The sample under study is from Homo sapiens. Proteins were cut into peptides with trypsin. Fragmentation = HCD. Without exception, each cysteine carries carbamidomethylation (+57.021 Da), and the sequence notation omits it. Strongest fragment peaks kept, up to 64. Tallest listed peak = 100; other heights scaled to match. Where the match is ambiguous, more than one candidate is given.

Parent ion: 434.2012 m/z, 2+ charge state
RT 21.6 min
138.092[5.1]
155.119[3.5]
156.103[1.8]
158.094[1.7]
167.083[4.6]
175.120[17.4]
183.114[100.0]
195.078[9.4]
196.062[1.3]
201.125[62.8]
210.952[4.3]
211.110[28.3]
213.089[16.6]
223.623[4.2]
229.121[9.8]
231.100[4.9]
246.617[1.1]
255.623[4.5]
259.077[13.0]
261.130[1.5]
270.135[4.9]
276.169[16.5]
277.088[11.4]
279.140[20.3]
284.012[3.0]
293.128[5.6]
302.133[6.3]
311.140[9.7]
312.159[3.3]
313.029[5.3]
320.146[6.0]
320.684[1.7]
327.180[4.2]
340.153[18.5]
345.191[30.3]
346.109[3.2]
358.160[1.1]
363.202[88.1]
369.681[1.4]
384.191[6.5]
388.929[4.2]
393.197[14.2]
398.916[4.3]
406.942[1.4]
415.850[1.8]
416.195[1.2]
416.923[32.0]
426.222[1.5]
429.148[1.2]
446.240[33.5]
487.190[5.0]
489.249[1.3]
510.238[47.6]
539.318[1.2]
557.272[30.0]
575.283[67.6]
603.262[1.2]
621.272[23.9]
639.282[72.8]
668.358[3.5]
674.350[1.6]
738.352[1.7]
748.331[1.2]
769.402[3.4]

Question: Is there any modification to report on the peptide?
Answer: Yes, namely oxidation on M4.

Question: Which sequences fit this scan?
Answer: EVEM[+15.9949]STR (prob. 0.99)

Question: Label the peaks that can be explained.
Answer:
175.120: y1+ +R
276.169: y2+ +T
363.202: y3+ +S
510.238: y4+ +M[+15.9949]
255.623: y4++
639.282: y5+ +E
320.146: y5++
738.352: y6+ +V
369.681: y6++
229.121: b2+ +EV
358.160: b3+ +E
158.094: y1-NH3+
345.191: y3-H2O+
446.240: y4-CH4SO+
223.623: y4-CH4SO++
246.617: y4-H2O++
575.283: y5-CH4SO+
621.272: y5-H2O+
311.140: y5-H2O++
674.350: y6-CH4SO+
211.110: b2-H2O+
340.153: b3-H2O+
487.190: b4-H2O+
201.125: a2+
259.077: internal-EM[+15.9949]-H2O
277.088: internal-EM[+15.9949]

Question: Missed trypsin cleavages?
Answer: Missed sites: 0.